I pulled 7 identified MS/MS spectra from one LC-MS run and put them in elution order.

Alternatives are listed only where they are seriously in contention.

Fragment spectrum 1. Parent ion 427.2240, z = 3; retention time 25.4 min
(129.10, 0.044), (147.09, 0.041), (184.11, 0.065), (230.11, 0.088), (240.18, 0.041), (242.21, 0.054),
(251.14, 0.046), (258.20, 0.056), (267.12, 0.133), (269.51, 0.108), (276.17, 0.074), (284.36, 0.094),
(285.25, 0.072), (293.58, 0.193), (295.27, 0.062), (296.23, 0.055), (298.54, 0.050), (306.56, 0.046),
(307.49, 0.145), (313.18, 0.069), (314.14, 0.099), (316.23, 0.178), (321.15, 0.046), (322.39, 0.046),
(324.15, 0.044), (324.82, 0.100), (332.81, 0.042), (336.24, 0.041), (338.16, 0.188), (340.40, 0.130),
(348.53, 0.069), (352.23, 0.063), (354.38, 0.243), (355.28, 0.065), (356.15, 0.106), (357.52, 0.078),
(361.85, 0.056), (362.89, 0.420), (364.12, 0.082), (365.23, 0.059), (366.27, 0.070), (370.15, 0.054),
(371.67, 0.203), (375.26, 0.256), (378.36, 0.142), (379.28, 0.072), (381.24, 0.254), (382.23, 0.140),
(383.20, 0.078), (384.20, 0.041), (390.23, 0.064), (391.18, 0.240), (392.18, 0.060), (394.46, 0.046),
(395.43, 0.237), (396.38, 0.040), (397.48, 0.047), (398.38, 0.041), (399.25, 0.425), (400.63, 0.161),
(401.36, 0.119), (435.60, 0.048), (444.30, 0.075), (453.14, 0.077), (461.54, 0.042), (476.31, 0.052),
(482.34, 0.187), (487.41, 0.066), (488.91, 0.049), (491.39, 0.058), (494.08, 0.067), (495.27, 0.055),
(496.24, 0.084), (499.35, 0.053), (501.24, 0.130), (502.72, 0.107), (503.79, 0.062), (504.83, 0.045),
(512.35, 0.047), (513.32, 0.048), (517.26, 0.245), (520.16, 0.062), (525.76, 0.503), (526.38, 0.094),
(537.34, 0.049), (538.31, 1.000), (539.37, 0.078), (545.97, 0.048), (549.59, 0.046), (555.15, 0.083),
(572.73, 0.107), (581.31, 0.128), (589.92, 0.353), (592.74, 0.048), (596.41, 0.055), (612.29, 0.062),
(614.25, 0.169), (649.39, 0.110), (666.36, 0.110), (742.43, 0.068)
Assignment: TQRDLQYVEK
Estimated confidence: 0.99
Lower-ranked matches: n/a
Mods: none
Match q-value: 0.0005
Fragment matches: 147.09 [y1] | 276.17 [y2] | 375.26 [y3] | 538.31 [y4] | 666.36 [y5] | 525.76 [y8(2+)] | 589.92 [y9(2+)] | 230.11 [b2] | 501.24 [b4] | 614.25 [b5] | 742.43 [b6] | 371.67 [b6(2+)] | 502.72 [b8(2+)] | 362.89 [b6-H2O(2+)] | 539.37 [y4 M+1]

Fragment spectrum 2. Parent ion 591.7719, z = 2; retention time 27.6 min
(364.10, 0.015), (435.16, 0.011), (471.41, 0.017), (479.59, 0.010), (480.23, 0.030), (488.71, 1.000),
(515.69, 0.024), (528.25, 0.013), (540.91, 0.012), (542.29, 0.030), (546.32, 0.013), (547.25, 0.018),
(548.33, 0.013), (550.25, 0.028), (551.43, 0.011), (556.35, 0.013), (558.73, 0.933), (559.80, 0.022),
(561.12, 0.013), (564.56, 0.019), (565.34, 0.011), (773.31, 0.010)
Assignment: AC(+57.02)M(+15.99)QKLAC(+57.02)GK
Estimated confidence: 0.90
Lower-ranked matches: n/a
Mods: carbamidomethylation on C2, oxidation on M3 and carbamidomethylation on C8
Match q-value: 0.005
Fragment matches: none

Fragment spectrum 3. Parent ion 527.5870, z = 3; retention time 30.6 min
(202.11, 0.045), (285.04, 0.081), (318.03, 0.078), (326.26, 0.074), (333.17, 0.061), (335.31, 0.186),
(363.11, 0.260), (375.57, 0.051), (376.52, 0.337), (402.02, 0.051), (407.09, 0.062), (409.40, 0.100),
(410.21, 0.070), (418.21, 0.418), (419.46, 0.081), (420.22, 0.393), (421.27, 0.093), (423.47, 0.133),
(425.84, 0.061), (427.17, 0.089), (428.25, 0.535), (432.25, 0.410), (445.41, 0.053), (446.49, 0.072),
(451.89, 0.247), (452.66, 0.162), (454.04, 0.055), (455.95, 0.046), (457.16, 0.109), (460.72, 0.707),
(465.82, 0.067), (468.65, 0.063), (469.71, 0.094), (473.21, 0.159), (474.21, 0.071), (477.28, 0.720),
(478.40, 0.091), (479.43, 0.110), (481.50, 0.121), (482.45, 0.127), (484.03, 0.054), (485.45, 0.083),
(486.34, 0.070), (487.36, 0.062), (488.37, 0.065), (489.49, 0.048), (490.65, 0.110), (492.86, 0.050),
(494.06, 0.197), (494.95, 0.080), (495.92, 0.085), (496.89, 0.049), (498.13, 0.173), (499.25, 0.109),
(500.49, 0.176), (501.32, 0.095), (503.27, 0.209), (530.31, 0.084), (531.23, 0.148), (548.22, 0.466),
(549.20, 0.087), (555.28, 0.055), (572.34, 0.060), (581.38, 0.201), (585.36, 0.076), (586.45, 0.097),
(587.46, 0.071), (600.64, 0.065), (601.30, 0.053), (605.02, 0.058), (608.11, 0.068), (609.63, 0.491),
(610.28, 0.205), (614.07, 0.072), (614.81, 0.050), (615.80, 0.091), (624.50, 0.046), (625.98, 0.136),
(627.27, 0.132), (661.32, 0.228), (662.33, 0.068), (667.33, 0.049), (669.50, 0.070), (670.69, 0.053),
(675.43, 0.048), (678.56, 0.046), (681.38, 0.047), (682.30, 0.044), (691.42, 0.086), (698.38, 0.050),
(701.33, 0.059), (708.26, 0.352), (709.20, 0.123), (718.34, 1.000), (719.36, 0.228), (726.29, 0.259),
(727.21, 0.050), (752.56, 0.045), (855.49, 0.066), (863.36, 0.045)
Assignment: (-17.03)-QNHYTVHGLQSGTR
Estimated confidence: 0.99
Lower-ranked matches: n/a
Mods: cyclisation to pyroglutamate on the N-terminus
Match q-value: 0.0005
Fragment matches: 333.17 [y3] | 420.22 [y4] | 548.22 [y5] | 661.32 [y6] | 718.34 [y7] | 855.49 [y8] | 428.25 [y8(2+)] | 609.63 [y11(2+)] | 363.11 [b3] | 627.27 [b5] | 726.29 [b6] | 863.36 [b7] | 432.25 [b7(2+)] | 460.72 [b8(2+)] | 581.38 [b10(2+)] | 531.23 [y5-NH3] | 708.26 [b6-H2O] | 615.80 [b11-H2O(2+)] | 421.27 [y4 M+1] | 549.20 [y5 M+1] | 662.33 [y6 M+1] | 709.20 [b6-H2O M+1] | 719.36 [y7 M+1] | 727.21 [b6 M+1]

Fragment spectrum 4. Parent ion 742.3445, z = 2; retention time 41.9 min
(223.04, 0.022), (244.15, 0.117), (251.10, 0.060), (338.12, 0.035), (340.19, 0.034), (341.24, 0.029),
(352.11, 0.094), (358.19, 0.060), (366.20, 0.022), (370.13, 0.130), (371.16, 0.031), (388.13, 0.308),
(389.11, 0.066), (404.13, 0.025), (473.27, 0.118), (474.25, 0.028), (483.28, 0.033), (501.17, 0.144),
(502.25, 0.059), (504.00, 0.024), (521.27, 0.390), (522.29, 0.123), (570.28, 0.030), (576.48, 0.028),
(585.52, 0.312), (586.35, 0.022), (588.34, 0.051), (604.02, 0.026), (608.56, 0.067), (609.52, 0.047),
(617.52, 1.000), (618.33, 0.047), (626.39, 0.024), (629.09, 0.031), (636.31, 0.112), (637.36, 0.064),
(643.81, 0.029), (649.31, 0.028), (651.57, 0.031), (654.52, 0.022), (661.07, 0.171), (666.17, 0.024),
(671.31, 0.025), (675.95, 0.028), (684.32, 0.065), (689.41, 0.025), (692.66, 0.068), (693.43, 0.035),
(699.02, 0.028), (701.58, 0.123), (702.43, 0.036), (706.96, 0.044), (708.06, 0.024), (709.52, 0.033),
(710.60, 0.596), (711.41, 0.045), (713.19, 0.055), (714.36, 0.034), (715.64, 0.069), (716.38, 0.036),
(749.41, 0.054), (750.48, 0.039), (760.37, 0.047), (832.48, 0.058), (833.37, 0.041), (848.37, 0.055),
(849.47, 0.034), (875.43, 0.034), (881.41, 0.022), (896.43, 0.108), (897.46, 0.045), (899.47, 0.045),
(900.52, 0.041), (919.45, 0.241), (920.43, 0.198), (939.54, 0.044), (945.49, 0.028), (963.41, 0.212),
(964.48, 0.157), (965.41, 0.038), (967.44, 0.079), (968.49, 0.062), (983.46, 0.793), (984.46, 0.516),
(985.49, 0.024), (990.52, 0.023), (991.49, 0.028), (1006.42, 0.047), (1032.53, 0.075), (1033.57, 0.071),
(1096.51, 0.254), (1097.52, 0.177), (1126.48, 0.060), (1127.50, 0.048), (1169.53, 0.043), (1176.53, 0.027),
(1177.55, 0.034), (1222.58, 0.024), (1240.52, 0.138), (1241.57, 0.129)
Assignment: YSHISM(+15.99)LDYNPK
Estimated confidence: 0.99
Lower-ranked matches: n/a
Mods: oxidation on M6
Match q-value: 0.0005
Fragment matches: 244.15 [y2] | 358.19 [y3] | 521.27 [y4] | 636.31 [y5] | 749.41 [y6] | 896.43 [y7] | 983.46 [y8] | 1096.51 [y9] | 617.52 [y10(2+)] | 661.07 [y11(2+)] | 251.10 [b2] | 388.13 [b3] | 501.17 [b4] | 588.34 [b5] | 848.37 [b7] | 963.41 [b8] | 1126.48 [b9] | 1240.52 [b10] | 340.19 [y3-H2O] | 370.13 [b3-H2O] | 570.28 [b5-H2O] | 945.49 [b8-H2O] | 1222.58 [b10-H2O] | 223.04 [a2] | 473.27 [a4] | 389.11 [b3 M+1] | 502.25 [b4 M+1] | 522.29 [y4 M+1] | 849.47 [b7 M+1] | 897.46 [y7 M+1] | 964.48 [b8 M+1] | 984.46 [y8 M+1] | 1097.52 [y9 M+1] | 1127.50 [b9 M+1] | 1241.57 [b10 M+1]

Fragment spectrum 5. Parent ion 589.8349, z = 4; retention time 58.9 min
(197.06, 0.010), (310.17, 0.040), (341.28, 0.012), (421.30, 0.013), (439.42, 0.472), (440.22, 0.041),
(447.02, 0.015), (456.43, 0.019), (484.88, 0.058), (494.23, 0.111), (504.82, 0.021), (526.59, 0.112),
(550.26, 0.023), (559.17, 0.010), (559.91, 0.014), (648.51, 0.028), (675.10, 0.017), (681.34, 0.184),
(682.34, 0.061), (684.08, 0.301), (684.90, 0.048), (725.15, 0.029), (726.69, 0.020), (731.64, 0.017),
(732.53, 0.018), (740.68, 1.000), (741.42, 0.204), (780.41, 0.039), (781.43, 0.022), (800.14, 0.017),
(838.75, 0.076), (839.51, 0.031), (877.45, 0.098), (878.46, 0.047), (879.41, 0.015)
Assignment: AIKAKMDELRPLIPVLEEYK
Estimated confidence: 0.90
Lower-ranked matches: n/a
Mods: none
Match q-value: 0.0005
Fragment matches: 310.17 [y2] | 681.34 [y5] | 780.41 [y6] | 877.45 [y7] | 439.42 [y7(2+)] | 684.08 [b12(2+)] | 740.68 [b13(2+)] | 526.59 [b14(3+)] | 838.75 [b15(2+)] | 550.26 [y4-H2O] | 741.42 [b7-NH3] | 494.23 [b13(3+) or b5-H2O] | 682.34 [y5 M+1] | 781.43 [y6 M+1] | 878.46 [y7 M+1]

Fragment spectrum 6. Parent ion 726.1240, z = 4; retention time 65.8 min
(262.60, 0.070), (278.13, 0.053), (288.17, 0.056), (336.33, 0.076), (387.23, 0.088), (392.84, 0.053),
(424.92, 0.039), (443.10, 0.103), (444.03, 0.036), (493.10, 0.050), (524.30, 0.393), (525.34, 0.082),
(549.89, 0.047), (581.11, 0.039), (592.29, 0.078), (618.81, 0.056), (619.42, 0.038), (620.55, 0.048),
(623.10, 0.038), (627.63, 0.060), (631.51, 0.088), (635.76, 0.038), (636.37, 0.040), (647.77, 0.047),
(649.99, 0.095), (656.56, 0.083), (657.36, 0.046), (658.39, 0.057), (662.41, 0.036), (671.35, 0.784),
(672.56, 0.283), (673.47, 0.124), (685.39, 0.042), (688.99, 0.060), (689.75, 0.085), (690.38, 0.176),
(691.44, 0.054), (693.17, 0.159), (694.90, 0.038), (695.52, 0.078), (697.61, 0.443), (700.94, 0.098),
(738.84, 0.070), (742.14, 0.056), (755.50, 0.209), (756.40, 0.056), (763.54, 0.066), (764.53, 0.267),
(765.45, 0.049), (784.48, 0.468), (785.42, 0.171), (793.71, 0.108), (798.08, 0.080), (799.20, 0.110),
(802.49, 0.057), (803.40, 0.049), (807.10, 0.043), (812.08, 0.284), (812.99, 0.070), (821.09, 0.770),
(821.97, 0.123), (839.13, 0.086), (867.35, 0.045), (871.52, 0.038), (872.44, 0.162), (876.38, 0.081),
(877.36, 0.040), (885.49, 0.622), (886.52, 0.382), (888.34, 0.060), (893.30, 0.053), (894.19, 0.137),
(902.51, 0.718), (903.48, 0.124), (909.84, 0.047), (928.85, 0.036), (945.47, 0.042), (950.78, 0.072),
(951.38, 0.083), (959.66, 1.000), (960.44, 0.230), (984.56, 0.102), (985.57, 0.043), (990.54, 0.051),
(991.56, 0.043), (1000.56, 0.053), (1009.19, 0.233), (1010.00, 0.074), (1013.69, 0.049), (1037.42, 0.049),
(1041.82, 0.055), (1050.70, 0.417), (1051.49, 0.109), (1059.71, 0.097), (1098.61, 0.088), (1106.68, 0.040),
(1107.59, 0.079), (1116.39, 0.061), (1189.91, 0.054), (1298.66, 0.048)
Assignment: DRALYAWNNGHQTLYNVTLFHVIR
Estimated confidence: 0.99
Lower-ranked matches: n/a
Mods: none
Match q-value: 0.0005
Fragment matches: 288.17 [y2] | 387.23 [y3] | 524.30 [y4] | 671.35 [y5] | 784.48 [y6] | 885.49 [y7] | 984.56 [y8] | 1098.61 [y9] | 631.51 [y10(2+)] | 802.49 [y13(2+)] | 1013.69 [y17(2+)] | 1106.68 [y18(2+)] | 619.42 [b5] | 690.38 [b6] | 876.38 [b7] | 990.54 [b8] | 649.99 [b11(2+)] | 764.53 [b13(2+)] | 821.09 [b14(2+)] | 902.51 [b15(2+)] | 959.66 [b16(2+)] | 1009.19 [b17(2+)] | 1059.71 [b18(2+)] | 839.13 [b21(3+)] | 755.50 [b13-H2O(2+)] | 812.08 [b14-H2O(2+)] | 1050.70 [b18-H2O(2+)] | 793.71 [b20(3+) or y13-H2O(2+)] | 525.34 [y4 M+1] | 691.44 [b6 M+1] | 785.42 [y6 M+1] | 877.36 [b7 M+1] | 886.52 [y7 M+1] | 985.57 [y8 M+1]

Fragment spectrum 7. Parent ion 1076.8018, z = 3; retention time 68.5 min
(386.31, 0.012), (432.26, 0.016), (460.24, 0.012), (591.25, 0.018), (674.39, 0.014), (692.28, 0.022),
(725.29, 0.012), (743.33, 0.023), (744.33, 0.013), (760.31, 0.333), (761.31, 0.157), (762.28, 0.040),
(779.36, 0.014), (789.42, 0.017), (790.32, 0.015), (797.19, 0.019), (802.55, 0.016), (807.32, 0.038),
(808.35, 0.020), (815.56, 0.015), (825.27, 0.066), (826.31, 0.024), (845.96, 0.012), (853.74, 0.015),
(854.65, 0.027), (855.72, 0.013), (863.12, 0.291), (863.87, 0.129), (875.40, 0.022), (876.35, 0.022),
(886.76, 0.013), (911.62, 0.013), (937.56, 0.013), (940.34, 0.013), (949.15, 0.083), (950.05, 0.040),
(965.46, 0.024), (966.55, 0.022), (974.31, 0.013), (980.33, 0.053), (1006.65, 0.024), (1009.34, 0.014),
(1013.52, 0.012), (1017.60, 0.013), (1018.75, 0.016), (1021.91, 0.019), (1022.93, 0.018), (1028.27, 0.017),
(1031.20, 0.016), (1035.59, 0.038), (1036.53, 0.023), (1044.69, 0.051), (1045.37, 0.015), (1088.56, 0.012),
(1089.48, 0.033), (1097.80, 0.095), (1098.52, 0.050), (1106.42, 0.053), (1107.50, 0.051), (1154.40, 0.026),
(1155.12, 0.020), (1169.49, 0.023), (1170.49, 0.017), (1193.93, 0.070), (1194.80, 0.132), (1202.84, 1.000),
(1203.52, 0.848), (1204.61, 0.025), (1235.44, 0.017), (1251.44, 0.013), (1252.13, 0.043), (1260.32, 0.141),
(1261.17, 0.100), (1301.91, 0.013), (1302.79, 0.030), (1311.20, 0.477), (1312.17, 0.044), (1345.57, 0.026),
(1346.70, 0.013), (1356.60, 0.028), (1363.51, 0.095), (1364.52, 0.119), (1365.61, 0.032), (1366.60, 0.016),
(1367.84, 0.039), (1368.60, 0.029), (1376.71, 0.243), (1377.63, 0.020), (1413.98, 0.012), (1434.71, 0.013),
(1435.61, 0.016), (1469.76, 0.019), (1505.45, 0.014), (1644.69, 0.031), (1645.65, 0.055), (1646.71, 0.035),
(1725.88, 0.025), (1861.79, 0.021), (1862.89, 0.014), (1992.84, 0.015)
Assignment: FGSWMTDPLAPEGDNRVWYMDGYHNNR
Estimated confidence: 0.99
Lower-ranked matches: n/a
Mods: none
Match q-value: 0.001
Fragment matches: 760.31 [y6] | 875.40 [y7] | 1169.49 [y9] | 863.12 [y13(2+)] | 949.15 [y15(2+)] | 1097.80 [y18(2+)] | 1202.84 [y20(2+)] | 1260.32 [y21(2+)] | 825.27 [b7] | 1035.59 [b9] | 1106.42 [b10] | 1203.52 [b11] | 743.33 [y6-NH3] | 692.28 [b6-H2O] | 807.32 [b7-H2O] | 744.33 [y6-NH3 M+1] | 761.31 [y6 M+1] | 808.35 [b7-H2O M+1] | 826.31 [b7 M+1] | 1036.53 [b9 M+1] | 1170.49 [y9 M+1] | 1204.61 [b11 M+1]

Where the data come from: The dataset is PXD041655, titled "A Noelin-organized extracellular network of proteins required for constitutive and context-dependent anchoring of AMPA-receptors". Organisms in this study: Mus musculus and Rattus norvegicus. Sample conditions: method: Orbitrap Elite, nanoLC-MS/MS, CID top-10, positive; genotype: wild type; treatment: affinity purification with anti-His-tag antibody. Enzyme: trypsin. Fragmentation was done with CID. Fragments were measured at unit resolution, so match them within 0.5 m/z.